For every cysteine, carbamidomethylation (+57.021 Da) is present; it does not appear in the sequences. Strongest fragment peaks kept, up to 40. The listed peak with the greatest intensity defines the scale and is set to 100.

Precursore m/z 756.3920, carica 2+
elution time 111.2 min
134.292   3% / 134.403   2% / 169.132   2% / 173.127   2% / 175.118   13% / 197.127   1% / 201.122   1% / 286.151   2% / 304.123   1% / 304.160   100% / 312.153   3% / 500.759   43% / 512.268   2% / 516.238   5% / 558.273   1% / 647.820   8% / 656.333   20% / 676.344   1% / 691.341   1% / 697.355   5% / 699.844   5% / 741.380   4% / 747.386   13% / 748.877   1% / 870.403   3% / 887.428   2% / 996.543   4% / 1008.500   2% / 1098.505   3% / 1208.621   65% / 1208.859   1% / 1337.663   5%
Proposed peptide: ISPVDLGASRPDER
Confidence: confident, 99%
Modified residues: none | Molecular formula: C63H106N20O23 | Calculated monoisotopic mass: 1510.7740 Da | Error: -3.0 ppm | Explained intensity: 94% | Bond coverage: 8 of 13 | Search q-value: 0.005 | Observed mass: 1510.769 Da | Termini: one end was not made by the enzyme | Stretches of unproven order: P3-V4, G7-R10, P11-D12
Identified fragments:
- 169.132: internal PV-CO
- 173.127: a2
- 175.118: y1
- 197.127: internal PV
- 201.122: b2
- 286.151: y2-H2O
- 304.160: y2
- 312.153: internal PVD
- 500.759: y9^2+
- 512.268: b5
- 516.238: y4
- 558.273: y10^2+
- 647.820: y12-NH3^2+
- 656.333: y12^2+
- 691.341: y13-NH3^2+
- 699.844: y13^2+
- 747.386: prec-H2O^2+
- 870.403: y8-NH3
- 887.428: y8
- 996.543: b10
- 1098.505: y10-NH3
- 1208.621: b12
- 1337.663: b13

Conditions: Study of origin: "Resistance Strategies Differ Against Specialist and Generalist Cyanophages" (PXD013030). Sample conditions: organism: Synechococcus; treatment: cyanophage infection. Digestion was done with trypsin. Instrument used: Q Exactive. Fragmentation used: HCD.